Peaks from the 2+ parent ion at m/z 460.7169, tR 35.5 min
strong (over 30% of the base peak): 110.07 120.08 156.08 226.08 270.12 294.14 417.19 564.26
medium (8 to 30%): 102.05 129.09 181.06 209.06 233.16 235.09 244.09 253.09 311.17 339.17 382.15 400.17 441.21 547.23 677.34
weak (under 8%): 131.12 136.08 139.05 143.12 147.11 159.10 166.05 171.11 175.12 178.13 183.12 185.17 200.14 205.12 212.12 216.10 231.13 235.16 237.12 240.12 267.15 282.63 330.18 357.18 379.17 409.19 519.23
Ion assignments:
ion	m/z
y1	156.08
y2	270.12
y3	417.19
y4	564.26
y4²⁺	282.63
y5	677.34
b2	244.09
b3	357.18
y2-NH3	253.09
y3-NH3	400.17
y4-NH3	547.23
b2-H2O	226.08
a1	102.05
a2	216.10
FFN internal	409.19
immonium H	110.07
immonium F	120.08
Suggested sequence: ENLFFNH
Assignment confidence: near certain
PTMs: none
Elemental formula: C43H57N11O12
Monoisotopic mass: 919.4188 Da
Error: +0.5 ppm
Share of listed intensity explained: 71%
Neutral mass: 919.419 Da
Specificity: one end was not made by the enzyme
Residues the ladder does not order: E1-N2

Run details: Protease for the digest: trypsin.